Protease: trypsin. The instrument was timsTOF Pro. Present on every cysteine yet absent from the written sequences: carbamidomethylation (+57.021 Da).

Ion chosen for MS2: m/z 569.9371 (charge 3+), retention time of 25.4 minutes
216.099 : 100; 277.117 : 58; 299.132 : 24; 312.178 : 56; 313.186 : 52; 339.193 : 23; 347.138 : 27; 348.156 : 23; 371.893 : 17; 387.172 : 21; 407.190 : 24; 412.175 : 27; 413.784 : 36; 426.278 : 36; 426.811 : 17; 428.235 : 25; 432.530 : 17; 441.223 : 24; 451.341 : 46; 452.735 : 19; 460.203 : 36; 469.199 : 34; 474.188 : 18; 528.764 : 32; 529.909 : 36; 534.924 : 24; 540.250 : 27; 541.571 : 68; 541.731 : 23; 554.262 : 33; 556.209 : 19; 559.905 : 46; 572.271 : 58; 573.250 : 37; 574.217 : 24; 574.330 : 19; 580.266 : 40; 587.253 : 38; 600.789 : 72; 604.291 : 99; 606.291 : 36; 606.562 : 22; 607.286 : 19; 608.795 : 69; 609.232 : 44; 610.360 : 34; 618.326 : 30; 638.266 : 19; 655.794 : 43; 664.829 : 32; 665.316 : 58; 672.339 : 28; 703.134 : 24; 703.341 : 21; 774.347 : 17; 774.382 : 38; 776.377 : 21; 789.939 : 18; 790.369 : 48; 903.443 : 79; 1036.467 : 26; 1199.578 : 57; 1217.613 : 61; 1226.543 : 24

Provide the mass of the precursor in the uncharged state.
Result 1706.789 Da; calc: (m/z − 1.00728) × 3.

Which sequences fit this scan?
SQFEAQNIWYEHR, 0.99

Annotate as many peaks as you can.
| m/z | ion |
|---|---|
| 216.099 | b2 |
| 312.178 | y2 |
| 348.156 | internal FEA |
| 387.172 | y5-NH3^2 |
| 441.223 | y3 |
| 587.253 | y4-NH3 |
| 604.291 | y4 |
| 608.795 | y9^2 |
| 790.369 | y5 |
| 903.443 | y6 |
| 1199.578 | y9-NH3 |

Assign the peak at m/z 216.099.
mz=216.099; ion=b2; description=the first 2 residues (SQ), charge 1+

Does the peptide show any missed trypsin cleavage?
No.

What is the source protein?
Isocitrate dehydrogenase [NADP] cytoplasmic (IDH1, Q6XUZ5), residues 237 to 249 (shared; other genes: 1).